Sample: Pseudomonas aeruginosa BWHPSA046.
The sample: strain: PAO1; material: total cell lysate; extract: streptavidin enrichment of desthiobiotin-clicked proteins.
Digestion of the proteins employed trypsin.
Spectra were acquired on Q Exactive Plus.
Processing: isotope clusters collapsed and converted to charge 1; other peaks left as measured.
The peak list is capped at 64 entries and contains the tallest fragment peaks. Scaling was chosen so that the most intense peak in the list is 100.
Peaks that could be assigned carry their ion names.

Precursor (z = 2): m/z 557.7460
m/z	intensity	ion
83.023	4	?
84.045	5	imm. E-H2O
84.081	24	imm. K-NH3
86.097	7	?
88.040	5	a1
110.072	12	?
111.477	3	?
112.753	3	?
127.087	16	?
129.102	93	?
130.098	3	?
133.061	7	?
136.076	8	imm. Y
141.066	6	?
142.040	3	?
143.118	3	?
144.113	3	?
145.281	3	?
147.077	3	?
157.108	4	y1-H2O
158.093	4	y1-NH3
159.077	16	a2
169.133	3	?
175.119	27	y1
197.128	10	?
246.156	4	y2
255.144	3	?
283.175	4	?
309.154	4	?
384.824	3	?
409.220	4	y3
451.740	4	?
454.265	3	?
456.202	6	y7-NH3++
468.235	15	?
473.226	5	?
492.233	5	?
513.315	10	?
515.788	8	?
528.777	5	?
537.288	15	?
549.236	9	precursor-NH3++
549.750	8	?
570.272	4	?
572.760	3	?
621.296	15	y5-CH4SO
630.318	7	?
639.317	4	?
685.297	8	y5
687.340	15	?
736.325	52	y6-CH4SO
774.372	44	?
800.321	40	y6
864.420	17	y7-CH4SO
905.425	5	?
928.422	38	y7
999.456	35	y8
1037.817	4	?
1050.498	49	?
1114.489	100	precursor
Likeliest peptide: DAKDM(+15.99)EYAR
Certainty: 0.99
Formula: C45H71N13O18S | Calculated mass: 1113.4761 Da | Mass error: +1.2 ppm | Share of listed intensity explained: 51% | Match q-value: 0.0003 | Source protein: Pyruvate kinase (pyk, A0A069PYA5) | Residues: 198-206 | Neutral mass: 1113.477 Da | Residues whose order the peaks leave open: M5-E6